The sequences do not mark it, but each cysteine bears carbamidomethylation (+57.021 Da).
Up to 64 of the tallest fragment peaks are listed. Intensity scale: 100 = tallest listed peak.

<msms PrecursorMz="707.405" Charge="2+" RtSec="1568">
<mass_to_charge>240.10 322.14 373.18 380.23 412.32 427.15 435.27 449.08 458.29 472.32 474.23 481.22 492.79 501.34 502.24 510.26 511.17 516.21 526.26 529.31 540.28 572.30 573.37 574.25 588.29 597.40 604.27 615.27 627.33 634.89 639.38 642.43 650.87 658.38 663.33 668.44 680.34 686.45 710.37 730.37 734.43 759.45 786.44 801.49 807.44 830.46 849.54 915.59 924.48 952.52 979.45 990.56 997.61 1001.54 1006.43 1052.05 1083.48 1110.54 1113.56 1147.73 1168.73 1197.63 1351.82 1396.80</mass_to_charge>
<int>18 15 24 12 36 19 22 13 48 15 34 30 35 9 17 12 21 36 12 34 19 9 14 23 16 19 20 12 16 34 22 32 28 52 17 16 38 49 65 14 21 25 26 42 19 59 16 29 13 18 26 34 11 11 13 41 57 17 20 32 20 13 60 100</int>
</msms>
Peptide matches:
1. TPSSQNLLTLLAR (high)
Modifications: none
Chemical formula: C61H108N18O20
Matched intensity: 8%
Bonds covered: 5 of 12
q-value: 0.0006
Source protein: Serine/threonine-protein kinase ULK1 (Ulk1, O70405)
Protein positions: 635-647
Taxon: Mus musculus
Observed mass: 1412.795 Da
Order taken from the database: T1-S4, Q5-N6, L10-R13
Assigned peaks: 686.45 (y6); 373.18 (b4); 668.44 (y6-18); 472.32 (y4); 573.37 (y5); 924.48 (b9-18); 615.27 (b6)

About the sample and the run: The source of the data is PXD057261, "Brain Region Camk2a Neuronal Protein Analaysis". Sample species: Mus musculus. Recorded for this sample: extract: BONCAT-labelled protein enrichment (DBCO beads). Digest: trypsin. Tandem mass spectra were obtained on timsTOF Pro.